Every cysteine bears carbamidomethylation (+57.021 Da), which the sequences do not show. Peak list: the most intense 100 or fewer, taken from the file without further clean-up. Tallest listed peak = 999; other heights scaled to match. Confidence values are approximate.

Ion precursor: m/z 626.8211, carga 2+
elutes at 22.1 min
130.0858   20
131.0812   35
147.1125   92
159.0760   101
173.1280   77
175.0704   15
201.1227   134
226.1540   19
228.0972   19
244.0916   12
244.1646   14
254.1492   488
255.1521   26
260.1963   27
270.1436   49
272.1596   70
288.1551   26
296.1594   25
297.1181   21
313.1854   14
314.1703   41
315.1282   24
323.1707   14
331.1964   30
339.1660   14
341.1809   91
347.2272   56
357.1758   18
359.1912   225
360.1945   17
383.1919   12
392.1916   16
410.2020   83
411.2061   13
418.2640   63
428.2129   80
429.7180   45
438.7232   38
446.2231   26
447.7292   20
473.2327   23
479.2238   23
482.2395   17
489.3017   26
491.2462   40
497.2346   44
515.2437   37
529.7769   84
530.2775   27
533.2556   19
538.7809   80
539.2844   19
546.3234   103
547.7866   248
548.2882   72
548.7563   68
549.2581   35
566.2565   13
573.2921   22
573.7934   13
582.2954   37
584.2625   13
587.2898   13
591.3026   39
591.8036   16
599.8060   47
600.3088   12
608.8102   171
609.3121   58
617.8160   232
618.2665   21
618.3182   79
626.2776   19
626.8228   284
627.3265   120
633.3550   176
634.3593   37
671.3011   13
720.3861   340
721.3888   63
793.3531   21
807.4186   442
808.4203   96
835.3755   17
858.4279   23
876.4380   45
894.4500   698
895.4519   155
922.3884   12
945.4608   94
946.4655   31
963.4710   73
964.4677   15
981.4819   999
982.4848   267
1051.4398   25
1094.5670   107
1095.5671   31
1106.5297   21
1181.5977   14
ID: ASLSSSSSGAASLK
Confidence in the match: 99%
Other possibilities: none
Formula: C50H89N15O22 | Calculated mass: 1251.6307 Da | Share of listed intensity explained: 84% | Measured neutral mass: 1251.628 Da | Stretches of unproven order: none
Peak labels: y(11) (981.4819); y(10) (894.4500); b(3)-H2O (254.1492); y(9) (807.4186); y(8) (720.3861); parent 2+ (626.8228); y(11) M+1 (982.4848); y(12) 2+ (547.7866); parent-H2O 2+ (617.8160); b(4) (359.1912); y(7) (633.3550); y(10) M+1 (895.4519); SL internal (201.1227); parent 2+ M+1 (627.3265); y(12) (1094.5670); y(6) (546.3234); b(2) (159.0760); y(9) M+1 (808.4203); y(1) (147.1125); b(4)-H2O (341.1809); y(12)-H2O 2+ (538.7809); b(5)-H2O (428.2129); parent-H2O 2+ M+1 (618.3182); SL-CO internal (173.1280); y(11)-H2O (963.4710); y(12) 2+ M+1 (548.2882); b(3) (272.1596); y(8) M+1 (721.3888); y(4) (418.2640); y(3) (347.2272); SLS-H2O internal (270.1436); y(10)-H2O (876.4380); y(11) 2+ (491.2462); y(13) 2+ (591.3026); y(10)-H2O 2+ (438.7232); b(6)-H2O (515.2437); y(13)-H2O 2+ (582.2954); y(7) M+1 (634.3593); a(2) (131.0812); y(12) M+1 (1095.5671); a(4) (331.1964); y(2) (260.1963); b(3)-H2O M+1 (255.1521); b(5) (446.2231); SLS internal (288.1551); y(5) (489.3017); b(13) (1106.5297); y(10) 2+ (447.7292); y(1)-NH3 (130.0858); b(6) (533.2556); y(12)-H2O 2+ M+1 (539.2844); y(11)-H2O 2+ (482.2395); b(10) (835.3755); b(4) M+1 (360.1945); y(13) 2+ M+1 (591.8036); SS internal (175.0704); y(11)-H2O M+1 (964.4677); y(13) (1181.5977); a(3) (244.1646)

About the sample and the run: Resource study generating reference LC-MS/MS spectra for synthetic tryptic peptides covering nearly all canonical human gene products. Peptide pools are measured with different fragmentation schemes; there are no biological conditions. The sample: run type: standard. Precursor fragmentation: HCD. The sample consists of synthetic peptides.